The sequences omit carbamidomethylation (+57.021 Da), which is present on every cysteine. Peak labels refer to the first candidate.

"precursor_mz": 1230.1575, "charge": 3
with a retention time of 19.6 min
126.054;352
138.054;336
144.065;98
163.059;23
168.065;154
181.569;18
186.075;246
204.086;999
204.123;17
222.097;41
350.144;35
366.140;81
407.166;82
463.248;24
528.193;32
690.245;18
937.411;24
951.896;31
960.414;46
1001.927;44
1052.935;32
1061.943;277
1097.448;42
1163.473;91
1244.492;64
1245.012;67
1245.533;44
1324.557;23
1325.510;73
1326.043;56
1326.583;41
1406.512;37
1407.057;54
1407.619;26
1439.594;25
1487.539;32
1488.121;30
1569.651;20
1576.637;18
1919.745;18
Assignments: y4 at 463.248, y9 at 937.411, y10 +C at 1097.448, y12 +NI at 1324.557, y13 +D at 1439.594, y14 +H at 1576.637, oxonium HexNAc fragment at 138.054, oxonium HexNAc fragment at 144.065, oxonium HexNAc-2H2O at 168.065, oxonium HexNAc-H2O at 186.075, oxonium HexNAc at 204.086, oxonium HexHexNAc at 366.140, oxonium Hex2HexNAc at 528.193, Y0(2+) at 960.414, Y1(2+) at 1061.943, Y2(2+) at 1163.473, Y3(2+) at 1244.492
Possible peptides:
* GNATHDNICSGNSESTQK, glycosylated (about 1769 Da of glycan, composition uncertain) - very likely, 90%
Observed mass: 3687.451 Da

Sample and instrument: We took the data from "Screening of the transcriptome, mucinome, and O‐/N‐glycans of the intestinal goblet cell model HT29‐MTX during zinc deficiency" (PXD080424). Organism: Homo sapiens. Digested with trypsin. MS instrument: Orbitrap Eclipse | fragmentation: HCD.